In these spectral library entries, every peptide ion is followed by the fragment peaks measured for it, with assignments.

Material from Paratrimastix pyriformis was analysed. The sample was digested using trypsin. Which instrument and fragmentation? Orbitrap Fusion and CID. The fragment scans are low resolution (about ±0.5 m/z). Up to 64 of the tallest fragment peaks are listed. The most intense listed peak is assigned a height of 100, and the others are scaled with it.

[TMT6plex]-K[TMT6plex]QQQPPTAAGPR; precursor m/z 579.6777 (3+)
230.2	4	?
255.1	3	?
280.2	2	?
294.2	5	?
312.3	4	?
335.5	2	y7^2
344.4	3	?
358.3	6	?
358.9	3	?
367.1	3	?
384.0	18	y8^2
400.4	4	y4
408.4	14	?
421.8	3	?
422.6	31	b3^2
430.9	12	?
464.3	2	?
471.2	2	y5
472.5	44	?
477.8	3	?
486.5	100	b4^2
521.1	3	?
535.0	9	b5^2
548.2	11	?
553.0	2	?
558.7	7	?
559.3	5	?
560.0	3	?
562.0	3	?
565.4	17	?
567.9	11	?
571.3	2	?
572.3	4	y6
574.2	50	?
587.4	3	b1
625.1	3	?
634.1	8	b7^2
655.6	3	?
660.3	4	?
661.3	3	?
669.2	15	y7 or b8^2
670.1	17	?
705.2	22	b9^2
733.7	23	b10^2
754.6	5	?
766.4	53	y8
767.5	28	y8 13C
768.5	2	?
769.2	3	?
782.0	5	b11^2
783.1	4	?
783.8	2	?
790.1	15	?
790.8	13	?
791.6	56	?
792.6	28	?
816.3	2	?
817.3	2	?
843.6	3	b3
894.5	4	y9
895.5	5	?
971.7	8	b4
972.6	6	b4 13C
1023.6	2	?
Confidence in the match: very high, 99%